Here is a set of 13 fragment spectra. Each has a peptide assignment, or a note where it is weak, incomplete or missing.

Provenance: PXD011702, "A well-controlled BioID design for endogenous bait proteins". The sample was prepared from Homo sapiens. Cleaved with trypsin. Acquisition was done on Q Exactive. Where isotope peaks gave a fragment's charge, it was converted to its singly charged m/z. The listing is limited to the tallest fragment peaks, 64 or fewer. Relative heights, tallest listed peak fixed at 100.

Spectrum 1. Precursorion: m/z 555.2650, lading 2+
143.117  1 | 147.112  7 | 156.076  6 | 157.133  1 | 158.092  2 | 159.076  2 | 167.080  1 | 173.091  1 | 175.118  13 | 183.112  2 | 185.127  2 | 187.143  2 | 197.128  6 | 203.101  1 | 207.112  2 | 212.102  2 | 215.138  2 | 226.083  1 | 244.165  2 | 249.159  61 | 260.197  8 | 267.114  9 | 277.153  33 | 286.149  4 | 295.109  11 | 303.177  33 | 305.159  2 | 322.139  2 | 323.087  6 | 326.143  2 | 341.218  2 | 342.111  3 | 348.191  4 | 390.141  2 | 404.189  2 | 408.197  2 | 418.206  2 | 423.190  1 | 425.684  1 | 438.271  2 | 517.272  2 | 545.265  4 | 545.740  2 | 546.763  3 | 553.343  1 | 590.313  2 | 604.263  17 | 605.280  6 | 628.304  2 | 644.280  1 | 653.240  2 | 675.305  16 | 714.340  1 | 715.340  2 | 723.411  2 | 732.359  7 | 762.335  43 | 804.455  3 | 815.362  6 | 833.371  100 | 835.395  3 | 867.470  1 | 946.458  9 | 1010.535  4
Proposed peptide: YLASAGEDQR
How sure: 99%
Also possible: none in contention
Modifications: none
Chemical formula: C46H72N14O18
Order not fixed by the main ion series: G6-E7
Peak annotations: 157.133 is internal LA-CO, 158.092 is y1-NH3, 159.076 is internal AS, 175.118 is y1, 185.127 is internal LA, 249.159 is a2, 277.153 is b2, 286.149 is y2-NH3, 303.177 is y2, 348.191 is b3, 418.206 is y3, 545.265 is b6-H2O, 604.263 is y5, 675.305 is y6, 762.335 is y7, 815.362 is y8-H2O, 833.371 is y8, 946.458 is y9

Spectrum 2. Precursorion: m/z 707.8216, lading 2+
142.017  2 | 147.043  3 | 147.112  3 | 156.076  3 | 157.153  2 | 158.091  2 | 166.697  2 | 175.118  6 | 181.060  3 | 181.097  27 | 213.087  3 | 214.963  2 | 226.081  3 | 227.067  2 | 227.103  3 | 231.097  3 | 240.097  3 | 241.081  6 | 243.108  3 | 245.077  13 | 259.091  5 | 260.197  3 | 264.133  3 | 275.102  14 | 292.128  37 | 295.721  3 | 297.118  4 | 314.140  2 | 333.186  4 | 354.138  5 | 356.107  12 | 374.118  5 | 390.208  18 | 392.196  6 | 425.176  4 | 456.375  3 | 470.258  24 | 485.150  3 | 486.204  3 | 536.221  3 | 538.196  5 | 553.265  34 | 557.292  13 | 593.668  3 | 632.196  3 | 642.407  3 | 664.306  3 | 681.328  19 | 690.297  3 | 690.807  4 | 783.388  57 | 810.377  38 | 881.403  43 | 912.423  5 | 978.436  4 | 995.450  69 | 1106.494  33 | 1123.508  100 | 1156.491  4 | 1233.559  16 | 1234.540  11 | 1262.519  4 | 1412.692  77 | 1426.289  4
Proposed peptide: YQQNAEQYGGTR
How sure: 99%
Also possible: none in contention
Modifications: none
Chemical formula: C59H87N19O22
Order not fixed by the main ion series: Y1-Q2, Q7-Y8, G10-T11
Peak annotations: 158.091 is y1-NH3, 175.118 is y1, 243.108 is internal QN, 264.133 is a2, 275.102 is b2-NH3, 292.128 is b2, 333.186 is y3, 390.208 is y4, 392.196 is a3, 664.306 is y6-NH3, 681.328 is y6, 810.377 is y7, 881.403 is y8, 995.450 is y9, 1123.508 is y10, 1233.559 is y11-H2O, 1234.540 is y11-NH3

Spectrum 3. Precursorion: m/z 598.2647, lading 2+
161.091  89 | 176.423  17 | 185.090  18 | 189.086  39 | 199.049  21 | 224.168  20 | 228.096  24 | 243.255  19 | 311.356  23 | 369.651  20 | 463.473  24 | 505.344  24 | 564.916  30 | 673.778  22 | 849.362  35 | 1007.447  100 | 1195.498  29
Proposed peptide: TSSEEEDSRR
How sure: 60%
Also possible: none in contention
Peak annotations: 161.091 is a2, 189.086 is b2, 1007.447 is y8

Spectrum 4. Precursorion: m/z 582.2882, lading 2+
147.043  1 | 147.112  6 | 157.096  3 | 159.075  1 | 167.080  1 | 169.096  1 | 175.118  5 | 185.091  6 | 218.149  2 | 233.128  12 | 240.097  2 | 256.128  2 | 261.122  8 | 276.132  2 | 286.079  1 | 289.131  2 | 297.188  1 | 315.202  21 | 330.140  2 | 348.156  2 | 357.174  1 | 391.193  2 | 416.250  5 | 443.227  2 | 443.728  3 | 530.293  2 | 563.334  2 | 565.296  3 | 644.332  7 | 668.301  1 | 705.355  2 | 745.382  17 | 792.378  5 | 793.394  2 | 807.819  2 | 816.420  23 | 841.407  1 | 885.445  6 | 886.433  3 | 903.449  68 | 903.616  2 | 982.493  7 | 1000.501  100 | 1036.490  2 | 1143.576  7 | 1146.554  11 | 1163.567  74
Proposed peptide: YPSATNNTPAK
How sure: 99%
Also possible: none in contention
Modifications: none
Chemical formula: C50H78N14O18
Order not fixed by the main ion series: none
Peak annotations: 147.112 is y1, 157.096 is internal PS-CO, 159.075 is internal SA, 167.080 is internal PS-H2O, 169.096 is internal PA, 185.091 is internal PS, 218.149 is y2, 233.128 is a2, 256.128 is internal PSA, 261.122 is b2, 315.202 is y3, 330.140 is b3-H2O, 348.156 is b3, 357.174 is internal PSAT, 416.250 is y4, 443.227 is y9-H2O^2, 530.293 is y5, 644.332 is y6, 745.382 is y7, 816.420 is y8, 885.445 is y9-H2O, 886.433 is y9-NH3, 903.449 is y9, 982.493 is y10-H2O, 1000.501 is y10, 1163.567 is precursor

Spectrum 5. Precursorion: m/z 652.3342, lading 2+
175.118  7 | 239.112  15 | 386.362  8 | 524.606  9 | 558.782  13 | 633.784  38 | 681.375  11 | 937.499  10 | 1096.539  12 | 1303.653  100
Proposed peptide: THQQQHQAAVR
How sure: 90%
Also possible: none in contention
Modifications: none
Chemical formula: C53H86N22O17
Order not fixed by the main ion series: T1-H2, H6-V10
Peak annotations: 175.118 is y1, 239.112 is b2, 681.375 is y6, 937.499 is y8, 1303.653 is precursor

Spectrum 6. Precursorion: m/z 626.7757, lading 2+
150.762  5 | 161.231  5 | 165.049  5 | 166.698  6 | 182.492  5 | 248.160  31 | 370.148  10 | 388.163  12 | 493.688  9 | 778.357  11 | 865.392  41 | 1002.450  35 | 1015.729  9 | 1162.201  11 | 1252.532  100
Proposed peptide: YSHSGSSSPDTK
How sure: 90%
Also possible: none in contention
Modifications: none
Chemical formula: C51H77N15O22
Order not fixed by the main ion series: Y1-S2, G5-D10, T11-K12
Peak annotations: 248.160 is y2, 370.148 is b3-H2O, 388.163 is b3, 778.357 is y8, 865.392 is y9, 1002.450 is y10

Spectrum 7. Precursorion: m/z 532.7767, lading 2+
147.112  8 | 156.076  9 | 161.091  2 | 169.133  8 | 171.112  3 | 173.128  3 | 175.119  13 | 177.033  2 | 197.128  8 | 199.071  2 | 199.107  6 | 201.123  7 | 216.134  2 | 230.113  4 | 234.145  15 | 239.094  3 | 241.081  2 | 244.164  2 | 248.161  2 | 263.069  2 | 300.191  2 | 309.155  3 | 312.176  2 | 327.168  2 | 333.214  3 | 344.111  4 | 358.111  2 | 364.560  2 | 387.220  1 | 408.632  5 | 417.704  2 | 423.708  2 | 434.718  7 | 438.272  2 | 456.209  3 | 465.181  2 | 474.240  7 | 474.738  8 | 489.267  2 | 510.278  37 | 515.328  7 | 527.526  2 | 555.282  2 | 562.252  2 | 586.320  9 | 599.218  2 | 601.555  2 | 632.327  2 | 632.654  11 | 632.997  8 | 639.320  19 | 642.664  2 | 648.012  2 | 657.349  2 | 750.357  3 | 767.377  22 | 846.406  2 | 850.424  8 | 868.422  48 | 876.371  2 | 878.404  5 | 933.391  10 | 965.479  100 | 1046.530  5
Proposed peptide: VPTQEPTHR
How sure: 99%
Also possible: none in contention
Modifications: none
Chemical formula: C45H73N15O15
Order not fixed by the main ion series: P6-T7
Peak annotations: 169.133 is a2, 171.112 is internal PT-CO, 175.119 is y1, 197.128 is b2, 199.107 is internal PT, 230.113 is internal TQ, 309.155 is internal PTQ-H2O, 312.176 is y2, 327.168 is internal PTQ, 434.718 is y7^2, 456.209 is internal PTQE, 474.240 is y8-H2O^2, 474.738 is y8-H2O^2 M+1, 510.278 is y4, 555.282 is b5, 639.320 is y5, 750.357 is y6-NH3, 767.377 is y6, 850.424 is y7-H2O, 868.422 is y7, 965.479 is y8

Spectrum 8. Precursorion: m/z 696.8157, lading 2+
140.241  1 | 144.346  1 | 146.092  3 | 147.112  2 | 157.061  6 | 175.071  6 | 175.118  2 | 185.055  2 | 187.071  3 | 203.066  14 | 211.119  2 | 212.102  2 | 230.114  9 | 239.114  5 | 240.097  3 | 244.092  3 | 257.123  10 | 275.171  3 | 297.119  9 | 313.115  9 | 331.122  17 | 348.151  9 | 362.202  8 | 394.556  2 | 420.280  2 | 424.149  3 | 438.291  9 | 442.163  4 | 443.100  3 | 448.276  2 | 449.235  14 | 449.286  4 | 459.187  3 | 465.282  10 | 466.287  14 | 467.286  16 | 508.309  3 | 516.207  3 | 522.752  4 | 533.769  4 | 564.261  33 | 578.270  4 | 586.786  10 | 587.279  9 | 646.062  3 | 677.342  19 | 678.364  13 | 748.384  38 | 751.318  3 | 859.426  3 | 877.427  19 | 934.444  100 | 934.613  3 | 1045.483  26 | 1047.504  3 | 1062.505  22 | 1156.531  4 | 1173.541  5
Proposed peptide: SDQQGEALDSSQK
How sure: 99%
Also possible: none in contention
Modifications: none
Chemical formula: C54H89N17O26
Order not fixed by the main ion series: S1-D2
Peak annotations: 147.112 is y1, 175.071 is a2, 185.055 is b2-H2O, 187.071 is internal GE, 203.066 is b2, 244.092 is internal DQ, 257.123 is internal QQ, 275.171 is y2, 313.115 is b3-H2O, 331.122 is b3, 362.202 is y3, 442.163 is b4-NH3, 449.235 is y4, 459.187 is b4, 516.207 is b5, 522.752 is y10-H2O^2, 564.261 is y5, 586.786 is y11-H2O^2, 587.279 is y11-NH3^2, 677.342 is y6, 748.384 is y7, 859.426 is y8-H2O, 877.427 is y8, 934.444 is y9, 1045.483 is y10-NH3, 1062.505 is y10, 1173.541 is y11-NH3

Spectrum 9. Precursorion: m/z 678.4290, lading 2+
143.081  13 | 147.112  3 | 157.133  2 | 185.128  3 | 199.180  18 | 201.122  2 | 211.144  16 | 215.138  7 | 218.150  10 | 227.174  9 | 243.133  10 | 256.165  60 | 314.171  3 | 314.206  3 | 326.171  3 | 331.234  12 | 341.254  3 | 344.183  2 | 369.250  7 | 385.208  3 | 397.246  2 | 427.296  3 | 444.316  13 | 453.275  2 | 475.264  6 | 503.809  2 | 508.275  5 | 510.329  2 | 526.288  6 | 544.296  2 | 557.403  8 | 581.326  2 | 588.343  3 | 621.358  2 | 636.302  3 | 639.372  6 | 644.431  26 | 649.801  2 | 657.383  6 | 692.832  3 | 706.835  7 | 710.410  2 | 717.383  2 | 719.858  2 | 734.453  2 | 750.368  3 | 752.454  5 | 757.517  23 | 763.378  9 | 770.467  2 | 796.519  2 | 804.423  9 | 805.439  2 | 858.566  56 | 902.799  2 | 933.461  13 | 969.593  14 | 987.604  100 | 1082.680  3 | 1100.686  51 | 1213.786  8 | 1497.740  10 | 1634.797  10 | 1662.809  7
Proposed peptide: AALLETLSLLLAK
How sure: 99%
Also possible: none in contention
Modifications: none
Chemical formula: C63H114N14O18
Order not fixed by the main ion series: none
Peak annotations: 143.081 is b2, 147.112 is y1, 157.133 is internal AL-CO, 185.128 is internal AL, 199.180 is internal LL-CO, 201.122 is y2-NH3, 215.138 is internal TL, 218.150 is y2, 227.174 is internal LL, 243.133 is internal LE, 256.165 is b3, 314.206 is y3-NH3, 326.171 is internal LET-H2O, 331.234 is y3, 341.254 is a4, 344.183 is internal LET, 369.250 is b4, 427.296 is y4-NH3, 444.316 is y4, 557.403 is y5, 581.326 is b6-H2O, 644.431 is y6, 757.517 is y7, 858.566 is y8, 969.593 is y9-H2O, 987.604 is y9, 1082.680 is y10-H2O, 1100.686 is y10, 1213.786 is y11

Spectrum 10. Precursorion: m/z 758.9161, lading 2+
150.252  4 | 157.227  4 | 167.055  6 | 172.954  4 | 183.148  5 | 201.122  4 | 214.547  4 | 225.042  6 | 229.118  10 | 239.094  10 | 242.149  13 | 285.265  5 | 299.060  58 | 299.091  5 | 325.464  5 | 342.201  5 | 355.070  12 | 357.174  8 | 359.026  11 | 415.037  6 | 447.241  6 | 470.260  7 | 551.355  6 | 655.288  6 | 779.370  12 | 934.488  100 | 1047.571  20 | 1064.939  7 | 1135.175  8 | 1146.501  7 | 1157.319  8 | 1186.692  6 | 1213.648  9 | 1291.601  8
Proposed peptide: LDIQLPIISDDFK
How sure: 90%
Also possible: none in contention
Modifications: none
Chemical formula: C70H113N15O22
Order not fixed by the main ion series: L1-D2, P6-K13
Peak annotations: 201.122 is a2, 229.118 is b2, 342.201 is b3, 357.174 is internal DIQ, 470.260 is b4, 934.488 is y8, 1047.571 is y9

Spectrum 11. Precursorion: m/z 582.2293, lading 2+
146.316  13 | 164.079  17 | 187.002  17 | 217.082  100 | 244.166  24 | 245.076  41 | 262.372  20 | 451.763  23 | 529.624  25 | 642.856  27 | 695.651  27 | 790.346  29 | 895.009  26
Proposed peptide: DEEEETHM[Oxidation]K
How sure: 90%
Also possible: none in contention
Modifications: oxidation on M8
Chemical formula: C45H70N12O22S
Order not fixed by the main ion series: D1-E2, E4-K9
Peak annotations: 217.082 is a2, 245.076 is b2, 790.346 is y6

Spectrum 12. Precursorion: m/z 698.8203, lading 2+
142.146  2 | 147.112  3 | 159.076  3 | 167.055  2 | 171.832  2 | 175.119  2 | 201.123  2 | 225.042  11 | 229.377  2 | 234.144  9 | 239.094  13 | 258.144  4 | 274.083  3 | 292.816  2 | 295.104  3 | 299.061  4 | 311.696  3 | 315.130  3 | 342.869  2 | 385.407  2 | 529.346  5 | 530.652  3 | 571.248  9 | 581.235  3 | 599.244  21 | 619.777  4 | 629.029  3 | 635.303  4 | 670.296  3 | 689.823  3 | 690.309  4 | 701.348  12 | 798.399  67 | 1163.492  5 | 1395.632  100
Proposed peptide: SASSEHPPGPSESK
How sure: 90%
Also possible: none in contention
Modifications: none
Chemical formula: C57H89N17O24
Order not fixed by the main ion series: S1-A2, S3-H6, P8-E12
Peak annotations: 147.112 is y1, 159.076 is b2, 234.144 is y2, 315.130 is b4-H2O, 571.248 is a6, 581.235 is b6-H2O, 599.244 is b6, 619.777 is y12^2, 689.823 is precursor-H2O^2, 690.309 is precursor-NH3^2, 701.348 is y7, 798.399 is y8, 1163.492 is b12

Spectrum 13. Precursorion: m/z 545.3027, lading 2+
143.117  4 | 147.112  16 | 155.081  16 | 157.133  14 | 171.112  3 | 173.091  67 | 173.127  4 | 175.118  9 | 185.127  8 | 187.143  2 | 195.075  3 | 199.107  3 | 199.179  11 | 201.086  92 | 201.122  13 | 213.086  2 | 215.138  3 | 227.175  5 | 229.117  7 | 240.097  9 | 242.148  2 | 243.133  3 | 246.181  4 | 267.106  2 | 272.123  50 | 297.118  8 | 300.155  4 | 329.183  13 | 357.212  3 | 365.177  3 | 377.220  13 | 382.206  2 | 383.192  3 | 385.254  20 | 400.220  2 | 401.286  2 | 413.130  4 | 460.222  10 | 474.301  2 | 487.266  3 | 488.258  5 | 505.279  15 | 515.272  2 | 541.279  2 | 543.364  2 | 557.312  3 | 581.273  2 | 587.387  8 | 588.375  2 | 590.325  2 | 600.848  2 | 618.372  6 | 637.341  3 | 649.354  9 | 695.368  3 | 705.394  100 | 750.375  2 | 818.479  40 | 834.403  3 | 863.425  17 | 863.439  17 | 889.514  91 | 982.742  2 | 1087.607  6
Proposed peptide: AEAISLQMVK
How sure: 99%
Also possible: none in contention
Modifications: none
Chemical formula: C47H84N12O15S
Order not fixed by the main ion series: A1-E2, S5-L6
Peak annotations: 147.112 is y1, 157.133 is internal AI-CO, 173.091 is a2, 173.127 is internal IS-CO, 185.127 is internal AI, 201.086 is b2, 201.122 is internal IS, 242.148 is internal LQ, 246.181 is y2, 272.123 is b3, 329.183 is internal SLQ, 377.220 is y3, 460.222 is internal SLQM, 487.266 is y4-H2O, 505.279 is y4, 695.368 is b7-H2O, 705.394 is y6, 818.479 is y7, 889.514 is y8